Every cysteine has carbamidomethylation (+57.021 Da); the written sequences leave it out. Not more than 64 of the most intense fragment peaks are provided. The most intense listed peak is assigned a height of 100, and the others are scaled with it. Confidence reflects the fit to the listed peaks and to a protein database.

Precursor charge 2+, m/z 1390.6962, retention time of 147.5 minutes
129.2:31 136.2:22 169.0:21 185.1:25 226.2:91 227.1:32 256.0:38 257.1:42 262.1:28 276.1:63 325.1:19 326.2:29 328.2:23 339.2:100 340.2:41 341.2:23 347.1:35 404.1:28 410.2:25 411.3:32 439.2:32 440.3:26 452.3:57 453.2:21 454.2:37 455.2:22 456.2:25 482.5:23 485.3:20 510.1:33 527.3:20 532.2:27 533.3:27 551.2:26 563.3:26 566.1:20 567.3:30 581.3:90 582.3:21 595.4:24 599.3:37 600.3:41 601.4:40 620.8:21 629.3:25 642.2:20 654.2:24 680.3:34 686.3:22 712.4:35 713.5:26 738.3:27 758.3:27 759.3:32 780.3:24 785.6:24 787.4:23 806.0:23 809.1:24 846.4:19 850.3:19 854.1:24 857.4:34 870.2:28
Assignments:
581.3  y5
276.1  y2 or b2
347.1  b3
680.3  y6
439.2  y3
129.2  y1-18
870.2  b8
404.1  b4
532.2  b5
563.3  y5-18
629.3  b6
136.2  imm. Y
582.3  y5 isotope
Leading candidate: DCAGQPQIIFIATGSEVELAVAAYEK
Match confidence: 90%
Elemental formula: C123H194N30O41S
Theoretical neutral mass: 2779.3738 Da
Bond coverage: 8 of 25
Precursor neutral mass: 2779.378 Da

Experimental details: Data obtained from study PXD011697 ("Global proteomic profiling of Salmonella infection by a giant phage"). The sample derives from Salmonella phage SPN3US. Experimental condition: material: cells; medium: M9CA medium with glucose. Proteolysis: trypsin. Instrument = Orbitrap Fusion Lumos. Fragment masses are of low resolution, good to about 0.5 m/z.